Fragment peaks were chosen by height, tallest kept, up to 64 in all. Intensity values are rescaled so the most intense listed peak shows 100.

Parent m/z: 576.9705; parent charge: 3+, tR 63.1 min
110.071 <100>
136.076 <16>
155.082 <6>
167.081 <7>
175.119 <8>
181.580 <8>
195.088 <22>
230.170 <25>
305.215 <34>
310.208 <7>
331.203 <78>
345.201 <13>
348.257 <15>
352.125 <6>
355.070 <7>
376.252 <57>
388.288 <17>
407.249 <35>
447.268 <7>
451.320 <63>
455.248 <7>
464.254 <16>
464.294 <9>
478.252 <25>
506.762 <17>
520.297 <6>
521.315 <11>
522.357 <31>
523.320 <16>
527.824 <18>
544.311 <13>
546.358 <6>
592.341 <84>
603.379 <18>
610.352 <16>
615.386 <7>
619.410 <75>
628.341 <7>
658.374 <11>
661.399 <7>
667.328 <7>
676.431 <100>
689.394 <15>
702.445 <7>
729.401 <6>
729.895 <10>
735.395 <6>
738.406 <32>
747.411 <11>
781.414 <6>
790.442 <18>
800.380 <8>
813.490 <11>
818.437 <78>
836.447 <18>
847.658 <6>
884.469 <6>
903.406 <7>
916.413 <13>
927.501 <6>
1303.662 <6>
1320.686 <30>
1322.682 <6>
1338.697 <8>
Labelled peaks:
y1: 451.32
y2: 522.36
y3: 619.41
y3(2+): 310.21
y4: 676.43
y5: 813.49
y5(2+): 407.25
y7(2+): 520.30
b1: 376.25
b2: 523.32
b5: 916.41
y9-H3PO4(2+): 628.34
b3-H3PO4: 592.34
b4-H3PO4: 689.39
b5-H3PO4: 818.44
b6-H3PO4(2+): 478.25
b7-H3PO4(2+): 506.76
a1: 348.26
precursor-H3PO4(3+): 544.31
int(GP): 155.08
int(HG): 195.09
H immonium: 110.07
whole tag: 305.22
Peptide candidates:
  [TMTpro]-AFS[Phospho]PEHGPAK[TMTpro] | 99%
Formula: C63[13C]14H120N15[15N]4O23P
Monoisotopic mass: 1727.8893 Da
Backbone bonds with an ion: 8 of 9
Source protein: Protein shisa-9 (SHISA9, B4DS77)
Protein positions: 335-344
Precursor neutral mass: 1727.890 Da
Residues whose order the peaks leave open: P4-E5

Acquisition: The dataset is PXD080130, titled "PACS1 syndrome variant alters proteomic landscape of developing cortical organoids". Source organism: Homo sapiens. Recorded for this sample: material: cortical organoids. Proteolytic enzyme: trypsin. Acquired on Orbitrap Fusion Lumos with HCD.